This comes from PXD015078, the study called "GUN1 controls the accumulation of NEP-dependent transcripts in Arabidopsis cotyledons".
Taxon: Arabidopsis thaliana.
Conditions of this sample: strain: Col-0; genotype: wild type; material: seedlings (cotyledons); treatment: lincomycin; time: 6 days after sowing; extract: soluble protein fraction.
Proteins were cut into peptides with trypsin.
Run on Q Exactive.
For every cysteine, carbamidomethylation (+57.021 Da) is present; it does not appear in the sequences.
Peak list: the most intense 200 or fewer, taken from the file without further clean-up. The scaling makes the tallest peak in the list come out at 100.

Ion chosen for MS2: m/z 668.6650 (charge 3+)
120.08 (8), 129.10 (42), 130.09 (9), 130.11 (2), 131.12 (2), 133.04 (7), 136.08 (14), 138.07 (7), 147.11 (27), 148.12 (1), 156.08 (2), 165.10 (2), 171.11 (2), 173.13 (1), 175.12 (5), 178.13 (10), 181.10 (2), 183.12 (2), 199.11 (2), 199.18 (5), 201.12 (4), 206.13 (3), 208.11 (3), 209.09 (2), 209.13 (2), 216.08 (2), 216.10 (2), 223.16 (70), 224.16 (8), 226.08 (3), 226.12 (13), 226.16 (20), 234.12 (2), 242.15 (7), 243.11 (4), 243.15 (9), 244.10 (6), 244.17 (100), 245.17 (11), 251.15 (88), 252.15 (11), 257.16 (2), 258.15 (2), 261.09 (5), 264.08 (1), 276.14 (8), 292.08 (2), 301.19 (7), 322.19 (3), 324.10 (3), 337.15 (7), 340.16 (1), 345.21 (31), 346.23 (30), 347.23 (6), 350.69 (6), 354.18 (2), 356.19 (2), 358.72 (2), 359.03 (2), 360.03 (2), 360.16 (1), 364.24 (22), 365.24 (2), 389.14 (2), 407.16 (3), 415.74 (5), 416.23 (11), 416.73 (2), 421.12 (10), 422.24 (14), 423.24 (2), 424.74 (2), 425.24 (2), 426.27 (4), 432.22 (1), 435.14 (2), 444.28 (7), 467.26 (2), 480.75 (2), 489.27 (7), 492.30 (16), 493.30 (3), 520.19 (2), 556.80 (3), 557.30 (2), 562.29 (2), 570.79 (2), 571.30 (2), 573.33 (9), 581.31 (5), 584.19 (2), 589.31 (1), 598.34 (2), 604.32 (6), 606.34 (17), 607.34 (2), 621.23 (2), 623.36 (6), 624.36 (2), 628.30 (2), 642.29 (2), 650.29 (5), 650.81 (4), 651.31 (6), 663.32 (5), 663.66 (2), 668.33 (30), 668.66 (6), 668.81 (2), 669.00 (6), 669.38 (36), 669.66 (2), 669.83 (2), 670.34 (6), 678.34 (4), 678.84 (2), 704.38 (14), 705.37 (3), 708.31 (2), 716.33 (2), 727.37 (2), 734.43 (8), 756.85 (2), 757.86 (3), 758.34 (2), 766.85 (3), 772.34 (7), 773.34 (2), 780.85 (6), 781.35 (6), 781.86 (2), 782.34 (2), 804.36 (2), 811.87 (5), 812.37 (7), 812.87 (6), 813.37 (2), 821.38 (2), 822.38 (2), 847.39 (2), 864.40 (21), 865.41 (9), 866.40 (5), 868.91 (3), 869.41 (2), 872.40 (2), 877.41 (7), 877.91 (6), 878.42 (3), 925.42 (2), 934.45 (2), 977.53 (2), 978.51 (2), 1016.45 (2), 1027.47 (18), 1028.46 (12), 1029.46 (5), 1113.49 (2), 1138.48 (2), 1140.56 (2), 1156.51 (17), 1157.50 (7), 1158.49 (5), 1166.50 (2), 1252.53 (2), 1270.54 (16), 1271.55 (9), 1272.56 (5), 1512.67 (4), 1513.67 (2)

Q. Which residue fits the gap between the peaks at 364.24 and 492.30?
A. Between the peaks lies a gap of 128.06, matching glutamine (Q), for which the residue mass is 128.06.

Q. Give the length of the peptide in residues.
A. It contains 16 residues.

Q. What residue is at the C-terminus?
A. It is lysine (K).

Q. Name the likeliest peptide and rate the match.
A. HLIQNKNEYCMEVTPK
Est. probability: 0.99

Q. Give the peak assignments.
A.
| m/z | ion |
|---|---|
| 147.11 | y1 |
| 244.17 | y2 |
| 345.21 | y3 |
| 444.28 | y4 |
| 573.33 | y5 |
| 704.38 | y6 |
| 864.40 | y7 |
| 1027.47 | y8 |
| 1156.51 | y9 |
| 1270.54 | y10 |
| 1512.67 | y12 |
| 756.85 | y12(2+) |
| 877.41 | y14(2+) |
| 251.15 | b2 |
| 364.24 | b3 |
| 492.30 | b4 |
| 606.34 | b5 |
| 734.43 | b6 |
| 424.74 | b7(2+) |
| 977.53 | b8 |
| 489.27 | b8(2+) |
| 570.79 | b9(2+) |
| 650.81 | b10(2+) |
| 716.33 | b11(2+) |
| 780.85 | b12(2+) |
| 129.10 | y1-H2O |
| 130.09 | y1-NH3 |
| 226.16 | y2-H2O |
| 426.27 | y4-H2O |
| 1138.48 | y9-H2O |
| 1252.53 | y10-H2O |
| 811.87 | y13-H2O(2+) |
| 812.37 | y13-NH3(2+) |
| 868.91 | y14-NH3(2+) |
| 346.23 | b3-H2O |
| 589.31 | b5-NH3 |
| 358.72 | b6-H2O(2+) |
| 415.74 | b7-H2O(2+) |
| 416.23 | b7-NH3(2+) |
| 480.75 | b8-NH3(2+) |
| 562.29 | b9-NH3(2+) |
| 642.29 | b10-NH3(2+) |
| 772.34 | b12-NH3(2+) |
| 821.38 | b13-H2O(2+) |
| 872.40 | b14-NH3(2+) |
| 223.16 | a2 |
| 668.66 | prec(3+) |
| 171.11 | internal TP-CO |
| 173.13 | internal VT-CO |
| 181.10 | internal TP-H2O |
| 183.12 | internal VT-H2O |
| 199.11 | internal TP |
| 201.12 | internal VT |
| 216.10 | internal NE-CO |
| 226.08 | internal NE-H2O |
| 242.15 | internal IQ |
| 243.11 | internal QN |
| 244.10 | internal NE |
| 261.09 | internal ME |
| 264.08 | internal CM-CO |
| 292.08 | internal CM |
| 324.10 | internal YC |
| 356.19 | internal IQN |
| 360.16 | internal MEV |
| 407.16 | internal NEY |
| 421.12 | internal CME |
| 520.19 | internal CMEV |
| 584.19 | internal EYCM |
| 133.04 | imm. C(cam) |
| 136.08 | imm. Y |
| 130.11 | y1-H2O 13C |
| 148.12 | y1 13C |
| 224.16 | a2 13C |
| 245.17 | y2 13C |
| 252.15 | b2 13C |
| 347.23 | b3-H2O 13C |
| 365.24 | b3 13C |
| 416.73 | b7-NH3(2+) 13C |
| 425.24 | b7(2+) 13C |
| 493.30 | b4 13C |
| 571.30 | b9(2+) 13C |
| 607.34 | b5 13C |
| 651.31 | b10(2+) 13C |
| 781.35 | b12(2+) 13C |
| 781.86 | b12(2+) 13C2 |
| 812.87 | y13-NH3(2+) 13C |
| 813.37 | y13-NH3(2+) 13C2 |
| 865.41 | y7 13C |
| 869.41 | y14-NH3(2+) 13C |
| 877.91 | y14(2+) 13C |
| 878.42 | y14(2+) 13C2 |
| 1028.46 | y8 13C |
| 1029.46 | y8 13C2 |
| 1271.55 | y10 13C |
| 1272.56 | y10 13C2 |
| 1513.67 | y12 13C |